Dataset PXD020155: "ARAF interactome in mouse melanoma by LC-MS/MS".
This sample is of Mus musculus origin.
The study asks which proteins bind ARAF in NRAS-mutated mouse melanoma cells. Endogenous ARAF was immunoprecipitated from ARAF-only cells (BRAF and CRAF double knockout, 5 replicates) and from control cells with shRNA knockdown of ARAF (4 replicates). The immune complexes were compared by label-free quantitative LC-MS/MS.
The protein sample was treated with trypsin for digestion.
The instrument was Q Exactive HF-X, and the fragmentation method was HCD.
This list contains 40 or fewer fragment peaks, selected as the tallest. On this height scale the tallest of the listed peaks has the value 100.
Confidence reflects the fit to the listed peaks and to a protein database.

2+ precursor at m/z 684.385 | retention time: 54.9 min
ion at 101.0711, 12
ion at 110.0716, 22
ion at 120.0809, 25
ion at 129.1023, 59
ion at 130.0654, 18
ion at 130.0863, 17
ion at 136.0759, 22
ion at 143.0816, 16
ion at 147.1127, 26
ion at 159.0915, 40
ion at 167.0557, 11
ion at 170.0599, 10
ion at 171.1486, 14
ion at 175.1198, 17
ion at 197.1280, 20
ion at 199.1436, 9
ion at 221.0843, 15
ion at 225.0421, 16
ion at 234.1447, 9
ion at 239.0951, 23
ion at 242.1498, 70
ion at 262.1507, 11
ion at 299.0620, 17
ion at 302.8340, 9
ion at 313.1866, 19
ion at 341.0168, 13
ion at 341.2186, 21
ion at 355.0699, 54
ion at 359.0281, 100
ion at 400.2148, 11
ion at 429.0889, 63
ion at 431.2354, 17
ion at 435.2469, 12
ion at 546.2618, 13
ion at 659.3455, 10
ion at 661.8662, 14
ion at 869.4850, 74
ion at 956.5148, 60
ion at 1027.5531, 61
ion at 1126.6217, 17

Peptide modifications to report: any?
No, none to report.

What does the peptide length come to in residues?
Length: 13 residues.

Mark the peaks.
[(175.12, "y1"), (431.24, "y3"), (546.26, "y4"), (659.35, "y5"), (869.49, "y7"), (435.25, "y7++"), (956.51, "y8"), (1027.55, "y9"), (1126.62, "y10"), (143.08, "b2"), (242.15, "b3"), (341.22, "b4"), (101.07, "imm Q")]

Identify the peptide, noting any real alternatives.
AAVVASPLLDQQR - almost certain, 99%

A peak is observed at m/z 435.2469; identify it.
m/z 435.2469: y7++, the last 7 residues (PLLDQQR), charge 2+.

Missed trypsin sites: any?
There are none.